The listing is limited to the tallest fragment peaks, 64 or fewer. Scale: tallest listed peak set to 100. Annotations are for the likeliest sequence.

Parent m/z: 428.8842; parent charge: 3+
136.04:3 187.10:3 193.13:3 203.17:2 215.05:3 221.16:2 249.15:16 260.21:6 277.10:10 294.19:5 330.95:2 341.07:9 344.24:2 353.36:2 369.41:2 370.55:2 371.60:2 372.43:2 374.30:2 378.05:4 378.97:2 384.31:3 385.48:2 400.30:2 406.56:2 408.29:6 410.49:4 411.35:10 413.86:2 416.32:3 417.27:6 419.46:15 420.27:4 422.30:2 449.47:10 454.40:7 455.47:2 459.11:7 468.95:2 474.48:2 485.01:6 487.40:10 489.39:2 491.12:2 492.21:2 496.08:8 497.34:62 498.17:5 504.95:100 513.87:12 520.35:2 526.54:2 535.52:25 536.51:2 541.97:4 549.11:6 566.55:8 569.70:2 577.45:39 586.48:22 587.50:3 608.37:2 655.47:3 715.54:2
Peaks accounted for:
y2 +FK	294.19
y5++ +C(cam)PE	341.07
y7++ +AR	454.40
y8++ +T	504.95
y9++ +Y	586.48
b2 +LY	277.10
b4 +TA	449.47
y9-H2O++	577.45
b8-H2O++	487.40
a2	249.15
Y immonium	136.04
Call: LYTARC(cam)PEFK (prob. 0.99)
Modifications: carbamidomethylation on C6 | Molecular formula: C58H89N15O16S | Calculated mass: 1283.6332 Da | Explained intensity: 46% | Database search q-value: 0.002 | Protein: ATP-dependent 6-phosphofructokinase (pfkA, O34529) | Residues: 68-77 | Observed mass: 1283.631 Da | Residues whose order the peaks leave open: C6-E8, F9-K10

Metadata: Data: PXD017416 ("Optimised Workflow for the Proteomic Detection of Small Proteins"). Sample origin: Bacillus subtilis subsp. subtilis str. 168. Cleaved with trypsin. The experiment used CID for fragmentation. Low-resolution MS/MS; allow 0.5 m/z on fragment masses.